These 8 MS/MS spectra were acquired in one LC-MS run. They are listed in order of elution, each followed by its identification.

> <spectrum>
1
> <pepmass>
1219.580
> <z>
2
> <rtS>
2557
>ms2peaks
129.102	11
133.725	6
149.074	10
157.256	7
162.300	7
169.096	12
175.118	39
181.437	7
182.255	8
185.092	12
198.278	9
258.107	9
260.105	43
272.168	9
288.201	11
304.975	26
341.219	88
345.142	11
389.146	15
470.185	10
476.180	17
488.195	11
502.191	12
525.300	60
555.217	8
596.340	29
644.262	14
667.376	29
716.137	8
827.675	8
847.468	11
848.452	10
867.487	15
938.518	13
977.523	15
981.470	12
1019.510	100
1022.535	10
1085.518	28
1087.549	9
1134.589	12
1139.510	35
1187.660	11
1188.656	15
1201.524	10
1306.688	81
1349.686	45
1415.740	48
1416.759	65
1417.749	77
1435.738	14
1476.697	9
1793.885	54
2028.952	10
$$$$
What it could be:
  MQESPAPSSSEPAEAATVAAPSPPK at M+1 0.99
Chemical formula: C103H165N27O39S
Precursor neutral mass: 2437.145 Da (M+1 peak)
Assignments: 341.219 -> y3, 525.300 -> y5, 596.340 -> y6, 667.376 -> y7, 867.487 -> y9, 938.518 -> y10, 1306.688 -> y14, 1435.738 -> y15, 1793.885 -> y19, 260.105 -> b2, 389.146 -> b3, 476.180 -> b4, 644.262 -> b6, 129.102 -> y1-H2O, 1417.749 -> y15-H2O, 555.217 -> b5-H2O, 169.096 -> int PA, 185.092 -> int SP, 258.107 -> int QE, 345.142 -> int QES, 488.195 -> int PSSSE

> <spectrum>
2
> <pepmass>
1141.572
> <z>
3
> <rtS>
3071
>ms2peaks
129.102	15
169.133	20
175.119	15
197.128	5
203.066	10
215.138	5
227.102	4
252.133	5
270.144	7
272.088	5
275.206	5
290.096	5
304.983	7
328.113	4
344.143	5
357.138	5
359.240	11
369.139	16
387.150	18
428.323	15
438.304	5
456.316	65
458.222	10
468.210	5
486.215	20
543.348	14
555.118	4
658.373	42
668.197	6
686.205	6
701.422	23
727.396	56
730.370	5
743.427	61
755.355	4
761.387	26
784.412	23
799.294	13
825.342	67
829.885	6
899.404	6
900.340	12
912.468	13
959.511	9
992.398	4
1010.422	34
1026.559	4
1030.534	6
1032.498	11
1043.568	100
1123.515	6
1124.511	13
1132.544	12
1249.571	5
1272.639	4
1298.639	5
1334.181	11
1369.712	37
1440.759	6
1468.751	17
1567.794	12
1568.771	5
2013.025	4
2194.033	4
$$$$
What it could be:
  SDSPVPTAPTSSGPKPSTTSVAPELATDPELEKK at M+1 0.90
Chemical formula: C147H241N37O56
Protein: N(6)-adenosine-methyltransferase catalytic subunit METTL3 (Mettl3, Q8C3P7)
Precursor neutral mass: 3421.694 Da (M+1 peak)
Assignments: 275.206 -> y2, 743.427 -> y6, 1030.534 -> y9, 1369.712 -> y12, 1440.759 -> y13, 2013.025 -> y19, 1334.181 -> y26++, 1468.751 -> y29++, 203.066 -> b2, 290.096 -> b3, 387.150 -> b4, 486.215 -> b5, 755.355 -> b8, 129.102 -> y1-H2O, 272.088 -> b3-H2O, 369.139 -> b4-H2O, 468.210 -> b5-H2O, 458.222 -> a5, 252.133 -> int PTA-H2O, 270.144 -> int PTA

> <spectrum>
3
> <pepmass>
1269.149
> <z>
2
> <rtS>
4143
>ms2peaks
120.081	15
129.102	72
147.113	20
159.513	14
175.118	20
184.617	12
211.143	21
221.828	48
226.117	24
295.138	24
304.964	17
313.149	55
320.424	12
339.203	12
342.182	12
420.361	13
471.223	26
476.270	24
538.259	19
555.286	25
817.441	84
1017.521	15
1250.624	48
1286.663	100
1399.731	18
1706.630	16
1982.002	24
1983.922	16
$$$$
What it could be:
  NKPSQPLQEDLPTAAEPLMEVTK at M+1 0.90
Chemical formula: C110H182N28O38S
Protein: PHD finger protein 3 (Phf3, B2RQG2)
Precursor neutral mass: 2536.283 Da (M+1 peak)
Assignments: 147.113 -> y1, 476.270 -> y4, 817.441 -> y7, 1017.521 -> y9, 1286.663 -> y12, 1399.731 -> y13, 1982.002 -> y18, 555.286 -> b5, 1250.624 -> b11, 129.102 -> y1-H2O, 226.117 -> b2-NH3, 538.259 -> b5-NH3, 211.143 -> int PL, 295.138 -> int PSQ-H2O, 313.149 -> int PSQ, 339.203 -> int QPL, 342.182 -> int PLM, 471.223 -> int EPLM

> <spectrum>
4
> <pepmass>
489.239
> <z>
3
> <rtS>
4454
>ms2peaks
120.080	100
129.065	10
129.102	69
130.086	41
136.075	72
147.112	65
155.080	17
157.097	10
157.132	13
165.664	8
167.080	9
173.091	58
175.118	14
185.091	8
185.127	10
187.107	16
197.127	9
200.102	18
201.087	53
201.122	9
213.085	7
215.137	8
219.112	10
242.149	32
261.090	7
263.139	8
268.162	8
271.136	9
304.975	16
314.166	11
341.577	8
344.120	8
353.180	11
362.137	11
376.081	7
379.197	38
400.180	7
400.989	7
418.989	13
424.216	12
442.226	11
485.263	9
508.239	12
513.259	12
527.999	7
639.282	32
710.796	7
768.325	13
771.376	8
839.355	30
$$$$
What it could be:
  AELAGALAEMETMK at M+1 0.99
Chemical formula: C61H105N15O22S2
Protein: Rab GTPase-binding effector protein 2 (Rabep2, Q91WG2)
Precursor neutral mass: 1464.695 Da (M+1 peak)
Assignments: 147.112 -> y1, 379.197 -> y3, 508.239 -> y4, 639.282 -> y5, 768.325 -> y6, 839.355 -> y7, 201.087 -> b2, 314.166 -> b3, 442.226 -> b5, 513.259 -> b6, 129.102 -> y1-H2O, 130.086 -> y1-NH3, 424.216 -> b5-H2O, 173.091 -> a2, 200.102 -> int AGA, 242.149 -> int LAG, 362.137 -> int MET

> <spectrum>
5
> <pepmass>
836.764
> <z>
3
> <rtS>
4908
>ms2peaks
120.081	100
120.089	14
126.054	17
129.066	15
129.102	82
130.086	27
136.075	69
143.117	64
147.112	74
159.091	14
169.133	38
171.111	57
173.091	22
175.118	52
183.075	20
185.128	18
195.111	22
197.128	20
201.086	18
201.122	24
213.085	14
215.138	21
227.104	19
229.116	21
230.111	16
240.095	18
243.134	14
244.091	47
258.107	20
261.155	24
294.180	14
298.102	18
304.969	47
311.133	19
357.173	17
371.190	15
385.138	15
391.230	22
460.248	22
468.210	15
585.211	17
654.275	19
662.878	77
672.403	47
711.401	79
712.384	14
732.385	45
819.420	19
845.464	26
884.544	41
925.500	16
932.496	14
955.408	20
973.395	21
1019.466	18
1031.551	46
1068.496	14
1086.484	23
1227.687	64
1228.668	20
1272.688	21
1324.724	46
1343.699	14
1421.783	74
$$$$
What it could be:
  GLEATN(deam)GEEALPPPVSVLTQELNK at M+1 0.90
Chemical formula: C109H179N27O40
Protein: Ankyrin repeat and LEM domain-containing protein 2 (Ankle2, Q6P1H6)
Precursor neutral mass: 2507.270 Da (M+1 peak)
Assignments: 147.112 -> y1, 261.155 -> y2, 732.385 -> y6, 845.464 -> y7, 1031.551 -> y9, 1227.687 -> y11, 1324.724 -> y12, 662.878 -> y12++, 1421.783 -> y13, 711.401 -> y13++, 932.496 -> y17++, 171.111 -> b2, 371.190 -> b4, 973.395 -> b10, 1086.484 -> b11, 129.102 -> y1-H2O, 130.086 -> y1-NH3, 243.134 -> y4-H2O++, 955.408 -> b10-H2O, 1068.496 -> b11-H2O, 143.117 -> a2, 294.180 -> int PPV, 357.173 -> int ELN, 391.230 -> int PPPV

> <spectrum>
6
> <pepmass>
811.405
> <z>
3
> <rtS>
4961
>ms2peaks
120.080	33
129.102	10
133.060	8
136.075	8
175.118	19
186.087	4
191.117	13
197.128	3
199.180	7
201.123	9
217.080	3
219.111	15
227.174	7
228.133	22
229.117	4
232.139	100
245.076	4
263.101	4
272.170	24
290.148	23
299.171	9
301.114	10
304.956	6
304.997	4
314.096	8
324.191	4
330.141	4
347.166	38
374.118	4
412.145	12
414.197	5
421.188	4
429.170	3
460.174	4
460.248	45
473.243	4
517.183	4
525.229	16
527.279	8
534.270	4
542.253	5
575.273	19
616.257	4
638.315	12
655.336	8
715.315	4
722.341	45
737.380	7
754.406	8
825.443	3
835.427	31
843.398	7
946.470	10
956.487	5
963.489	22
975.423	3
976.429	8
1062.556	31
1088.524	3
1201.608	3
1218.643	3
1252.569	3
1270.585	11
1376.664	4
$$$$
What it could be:
  QDGQLLVAGSEDGVVQLFDIN(deam)GR at M+1 0.85
Chemical formula: C104H167N29O38
Protein: U3 small nucleolar RNA-associated protein 15 homolog (Utp15, Q8C7V3)
Precursor neutral mass: 2431.193 Da (M+1 peak)
Assignments: 175.118 -> y1, 232.139 -> y2, 347.166 -> y3, 460.248 -> y4, 575.273 -> y5, 722.341 -> y6, 835.427 -> y7, 963.489 -> y8, 1062.556 -> y9, 1218.643 -> y11, 301.114 -> b3, 429.170 -> b4, 542.253 -> b5, 655.336 -> b6, 754.406 -> b7, 825.443 -> b8, 1270.585 -> b13, 330.141 -> y3-NH3, 473.243 -> y8-H2O++, 1201.608 -> y11-NH3, 412.145 -> b4-NH3, 525.229 -> b5-NH3, 638.315 -> b6-NH3, 737.380 -> b7-NH3, 1252.569 -> b13-H2O, 186.087 -> int GQ, 199.180 -> int LL-CO, 201.123 -> int DI-CO, 217.080 -> int SE, 227.174 -> int LL, 228.133 -> int VQ, 229.117 -> int DI, 245.076 -> int ED, 263.101 -> int FD, 299.171 -> int GQL, 414.197 -> int DGQL, 120.080 -> Imm-F

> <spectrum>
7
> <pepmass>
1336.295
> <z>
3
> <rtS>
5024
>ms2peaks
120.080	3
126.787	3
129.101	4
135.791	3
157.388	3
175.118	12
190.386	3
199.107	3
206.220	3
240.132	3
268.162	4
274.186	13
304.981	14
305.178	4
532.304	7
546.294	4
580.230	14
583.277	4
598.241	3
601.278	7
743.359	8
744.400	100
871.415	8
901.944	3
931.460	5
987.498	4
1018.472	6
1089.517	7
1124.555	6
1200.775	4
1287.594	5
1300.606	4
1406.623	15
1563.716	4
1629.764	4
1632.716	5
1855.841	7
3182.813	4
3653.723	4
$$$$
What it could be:
  KEVEDAAQFATTDPEPAVEDIANYLYHQDPPFEVR at M+2 0.90
Chemical formula: C179H262N44O61
Protein: Pyruvate dehydrogenase E1 component subunit alpha, testis-specific form, mitochondrial (Pdha2, P35487)
Precursor neutral mass: 4005.863 Da (M+2 peak)
Assignments: 175.118 -> y1, 274.186 -> y2, 744.400 -> y6, 987.498 -> y8, 1124.555 -> y9, 1287.594 -> y10, 931.460 -> y15++, 601.278 -> b5, 743.359 -> b7, 871.415 -> b8, 1018.472 -> b9, 1089.517 -> b10, 1406.623 -> b13, 1632.716 -> b15, 240.132 -> b2-H2O, 583.277 -> b5-H2O, 268.162 -> int PAV, 120.080 -> Imm-F

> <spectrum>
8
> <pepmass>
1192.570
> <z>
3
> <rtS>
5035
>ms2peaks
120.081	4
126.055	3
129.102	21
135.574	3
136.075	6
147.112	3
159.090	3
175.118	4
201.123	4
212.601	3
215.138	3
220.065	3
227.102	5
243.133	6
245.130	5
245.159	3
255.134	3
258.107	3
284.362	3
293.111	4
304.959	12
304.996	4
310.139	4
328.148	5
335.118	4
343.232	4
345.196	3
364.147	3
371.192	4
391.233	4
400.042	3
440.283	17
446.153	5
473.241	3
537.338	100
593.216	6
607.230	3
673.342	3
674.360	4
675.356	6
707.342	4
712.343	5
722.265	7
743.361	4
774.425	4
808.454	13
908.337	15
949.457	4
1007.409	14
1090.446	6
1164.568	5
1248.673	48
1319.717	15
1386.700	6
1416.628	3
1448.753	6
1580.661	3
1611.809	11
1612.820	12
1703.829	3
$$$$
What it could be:
  DSDQFEWVTIEQSGELVYEAPETIAAEPPPVK at M+1 0.90
Chemical formula: C161H240N36O56
Protein: Dual E2 ubiquitin-conjugating enzyme/E3 ubiquitin-protein ligase BIRC6 (Birc6, O88738)
Precursor neutral mass: 3574.688 Da (M+1 peak)
Assignments: 147.112 -> y1, 343.232 -> y3, 440.283 -> y4, 537.338 -> y5, 808.454 -> y8, 1248.673 -> y12, 1319.717 -> y13, 1448.753 -> y14, 1611.809 -> y15, 446.153 -> b4, 593.216 -> b5, 722.265 -> b6, 908.337 -> b7, 1007.409 -> b8, 129.102 -> y1-H2O, 1090.446 -> b9-H2O, 201.123 -> int VT, 215.138 -> int TI, 227.102 -> int PE, 243.133 -> int IE, 258.107 -> int EQ, 293.111 -> int YE, 310.139 -> int PET-H2O, 328.148 -> int PET, 364.147 -> int YEA, 371.192 -> int IEQ, 391.233 -> int PPPV, 120.081 -> Imm-F, 136.075 -> Imm-Y, 159.090 -> Imm-W, 1612.820 -> y15 M+1

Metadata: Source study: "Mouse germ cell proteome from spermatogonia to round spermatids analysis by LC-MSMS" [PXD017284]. Species sampled: Mus musculus. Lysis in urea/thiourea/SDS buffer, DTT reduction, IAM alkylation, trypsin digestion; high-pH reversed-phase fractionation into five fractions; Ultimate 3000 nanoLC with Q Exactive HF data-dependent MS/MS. Proteins were digested with trypsin. Fragmentation by HCD; spectra measured on Q Exactive HF.